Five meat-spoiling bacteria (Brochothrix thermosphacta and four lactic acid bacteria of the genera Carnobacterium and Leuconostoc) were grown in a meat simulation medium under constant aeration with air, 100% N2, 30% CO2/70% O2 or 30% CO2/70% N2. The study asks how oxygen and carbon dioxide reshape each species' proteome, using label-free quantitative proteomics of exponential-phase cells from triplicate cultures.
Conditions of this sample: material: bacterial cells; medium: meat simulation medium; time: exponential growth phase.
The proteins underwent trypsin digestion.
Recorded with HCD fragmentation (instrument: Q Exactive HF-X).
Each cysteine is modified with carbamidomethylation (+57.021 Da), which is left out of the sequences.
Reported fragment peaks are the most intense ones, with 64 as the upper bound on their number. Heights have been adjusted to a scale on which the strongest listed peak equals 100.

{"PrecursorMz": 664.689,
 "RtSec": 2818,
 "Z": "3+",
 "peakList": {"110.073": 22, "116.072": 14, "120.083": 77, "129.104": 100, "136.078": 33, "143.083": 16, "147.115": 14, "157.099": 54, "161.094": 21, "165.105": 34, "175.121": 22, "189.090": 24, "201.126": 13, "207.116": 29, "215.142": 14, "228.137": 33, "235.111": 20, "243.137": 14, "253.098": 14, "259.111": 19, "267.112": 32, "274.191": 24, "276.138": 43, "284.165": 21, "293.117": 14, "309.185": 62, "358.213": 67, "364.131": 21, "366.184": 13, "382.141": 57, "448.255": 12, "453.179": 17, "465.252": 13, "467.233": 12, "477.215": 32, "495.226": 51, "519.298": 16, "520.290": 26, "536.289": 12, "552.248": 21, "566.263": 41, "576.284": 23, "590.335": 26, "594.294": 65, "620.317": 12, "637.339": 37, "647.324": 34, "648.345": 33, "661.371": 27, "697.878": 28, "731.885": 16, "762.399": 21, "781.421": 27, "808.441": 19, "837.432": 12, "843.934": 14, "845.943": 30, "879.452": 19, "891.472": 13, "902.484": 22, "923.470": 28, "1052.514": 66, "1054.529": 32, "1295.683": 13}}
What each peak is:
147.12,y1 +K
358.21,y3 +PN
731.89,y12 2+
781.42,y13 2+ +V
845.94,y14 2+ +E
902.48,y15 2+ +I
189.09,b2 +ST
923.47,b16 2+
129.10,y1-H2O
837.43,y14-NH3 2+
284.17,b3-H2O
161.09,a2
364.13,int(DEH-H2O)
382.14,int(DEH)
495.23,int(DEHL)
110.07,imm H
120.08,imm F
Best hit: STIEVNDEHLLFHVPNK - fairly high
Modifications: none; Share of listed intensity explained: 34%; Bonds covered: 6 of 16; Source protein: Daptomycin-sensing surface protein LiaX (liaX, A0AAW9JQL8); Protein positions: 319-335; Order not shown by the fragments: S1-T2, N6-V14, P15-N16
Looks chimeric with: FQEDFAAAATTR (2+), giving y1 175.12, b2 276.14, y4 448.26, y5 519.30, y6 590.34, y7 661.37, y8 808.44, y10 1052.51